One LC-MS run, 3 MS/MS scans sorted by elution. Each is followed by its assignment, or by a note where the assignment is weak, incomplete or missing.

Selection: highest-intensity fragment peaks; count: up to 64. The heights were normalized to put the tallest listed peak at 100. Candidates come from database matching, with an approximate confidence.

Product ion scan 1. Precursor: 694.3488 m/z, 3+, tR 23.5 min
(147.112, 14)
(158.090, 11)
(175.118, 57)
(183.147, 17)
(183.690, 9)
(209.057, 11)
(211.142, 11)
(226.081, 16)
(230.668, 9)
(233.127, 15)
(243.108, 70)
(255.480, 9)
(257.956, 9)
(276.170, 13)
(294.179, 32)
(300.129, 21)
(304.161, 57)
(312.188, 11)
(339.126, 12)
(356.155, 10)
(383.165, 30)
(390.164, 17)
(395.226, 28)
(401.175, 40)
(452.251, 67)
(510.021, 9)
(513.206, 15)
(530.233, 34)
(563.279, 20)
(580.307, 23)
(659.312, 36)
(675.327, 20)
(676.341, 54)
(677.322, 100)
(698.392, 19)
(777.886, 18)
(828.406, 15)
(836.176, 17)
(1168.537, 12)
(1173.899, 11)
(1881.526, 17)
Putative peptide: not identified
Measured neutral mass: 2080.025 Da

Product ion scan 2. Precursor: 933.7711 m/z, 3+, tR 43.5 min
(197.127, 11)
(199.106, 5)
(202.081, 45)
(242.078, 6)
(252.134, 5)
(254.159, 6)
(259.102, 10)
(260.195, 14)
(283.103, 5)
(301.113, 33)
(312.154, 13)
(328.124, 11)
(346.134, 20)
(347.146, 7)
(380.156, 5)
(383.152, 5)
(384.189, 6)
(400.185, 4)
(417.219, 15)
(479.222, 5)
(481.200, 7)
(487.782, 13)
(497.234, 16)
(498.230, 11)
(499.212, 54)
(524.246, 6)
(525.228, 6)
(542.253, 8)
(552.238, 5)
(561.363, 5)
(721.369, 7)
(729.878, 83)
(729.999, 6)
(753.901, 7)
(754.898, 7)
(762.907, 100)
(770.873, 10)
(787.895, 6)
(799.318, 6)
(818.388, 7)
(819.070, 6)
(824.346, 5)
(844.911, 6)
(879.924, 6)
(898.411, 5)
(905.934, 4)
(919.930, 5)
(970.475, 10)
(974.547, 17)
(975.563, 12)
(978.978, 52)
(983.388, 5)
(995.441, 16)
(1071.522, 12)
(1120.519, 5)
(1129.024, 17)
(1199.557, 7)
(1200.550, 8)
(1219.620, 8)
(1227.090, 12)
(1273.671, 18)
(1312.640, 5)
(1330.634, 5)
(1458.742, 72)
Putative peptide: no peptide assigned
Measured neutral mass: 2798.291 Da

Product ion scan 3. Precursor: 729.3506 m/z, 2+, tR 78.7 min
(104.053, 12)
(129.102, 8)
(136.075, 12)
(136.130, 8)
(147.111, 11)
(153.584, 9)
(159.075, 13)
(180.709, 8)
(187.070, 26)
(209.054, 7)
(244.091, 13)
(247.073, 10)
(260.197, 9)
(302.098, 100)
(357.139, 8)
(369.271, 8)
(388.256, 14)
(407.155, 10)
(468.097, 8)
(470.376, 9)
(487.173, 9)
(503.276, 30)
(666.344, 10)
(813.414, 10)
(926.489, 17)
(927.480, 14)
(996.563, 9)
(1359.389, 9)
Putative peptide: unknown
Measured neutral mass: 1456.687 Da

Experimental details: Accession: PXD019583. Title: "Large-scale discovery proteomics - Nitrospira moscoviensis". Source organism: Nitrospira moscoviensis. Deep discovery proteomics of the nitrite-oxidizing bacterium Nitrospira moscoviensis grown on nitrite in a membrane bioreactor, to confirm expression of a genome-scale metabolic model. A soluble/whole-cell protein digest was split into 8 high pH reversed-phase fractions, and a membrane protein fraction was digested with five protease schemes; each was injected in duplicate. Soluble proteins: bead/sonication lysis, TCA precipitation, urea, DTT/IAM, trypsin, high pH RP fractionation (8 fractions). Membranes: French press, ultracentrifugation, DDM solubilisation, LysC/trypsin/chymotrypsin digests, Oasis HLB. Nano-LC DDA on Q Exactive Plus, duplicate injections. The sample: run type: fraction series; strain: M-1; genome: NZ_CP011801.1; material: cells; medium: NOB mineral salts medium with nitrite; setting: membrane bioreactor, steady state; extract: soluble protein fraction, high pH reversed-phase fractionated; fraction: high pH fraction 3. Proteolysis: trypsin.